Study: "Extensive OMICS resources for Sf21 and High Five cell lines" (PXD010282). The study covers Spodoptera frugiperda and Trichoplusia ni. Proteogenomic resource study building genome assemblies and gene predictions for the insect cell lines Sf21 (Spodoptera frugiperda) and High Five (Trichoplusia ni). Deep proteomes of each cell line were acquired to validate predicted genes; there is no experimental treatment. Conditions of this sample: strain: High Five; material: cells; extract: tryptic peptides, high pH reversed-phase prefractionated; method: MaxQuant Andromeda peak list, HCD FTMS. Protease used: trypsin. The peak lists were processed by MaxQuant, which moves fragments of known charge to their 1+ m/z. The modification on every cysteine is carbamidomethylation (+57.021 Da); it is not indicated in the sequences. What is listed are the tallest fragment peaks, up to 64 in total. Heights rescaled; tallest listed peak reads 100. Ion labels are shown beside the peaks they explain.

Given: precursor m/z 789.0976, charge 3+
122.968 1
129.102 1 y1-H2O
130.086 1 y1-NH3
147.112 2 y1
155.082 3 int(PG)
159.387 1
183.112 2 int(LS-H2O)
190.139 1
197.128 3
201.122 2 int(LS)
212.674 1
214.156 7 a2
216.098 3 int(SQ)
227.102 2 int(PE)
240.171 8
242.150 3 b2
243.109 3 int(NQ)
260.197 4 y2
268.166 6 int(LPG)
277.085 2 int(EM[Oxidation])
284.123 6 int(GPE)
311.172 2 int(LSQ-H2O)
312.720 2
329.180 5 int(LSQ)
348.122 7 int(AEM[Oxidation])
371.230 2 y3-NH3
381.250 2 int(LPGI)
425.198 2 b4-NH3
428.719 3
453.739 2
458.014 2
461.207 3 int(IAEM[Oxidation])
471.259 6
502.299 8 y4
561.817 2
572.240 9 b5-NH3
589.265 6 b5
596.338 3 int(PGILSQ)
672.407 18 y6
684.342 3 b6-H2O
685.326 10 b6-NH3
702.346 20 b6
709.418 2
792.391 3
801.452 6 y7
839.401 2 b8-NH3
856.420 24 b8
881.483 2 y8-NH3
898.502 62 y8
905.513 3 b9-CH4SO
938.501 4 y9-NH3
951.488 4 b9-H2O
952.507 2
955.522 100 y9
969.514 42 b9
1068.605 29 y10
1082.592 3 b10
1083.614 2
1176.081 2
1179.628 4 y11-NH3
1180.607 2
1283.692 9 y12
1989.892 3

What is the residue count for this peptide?
Its length is 22 residues.

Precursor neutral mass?
2364.271 Da, where the mass equals 3 times (m/z − 1.00728).

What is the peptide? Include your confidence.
{"QIAEM[Oxidation]LPGILSQLGPEGLNQLK": "99%"}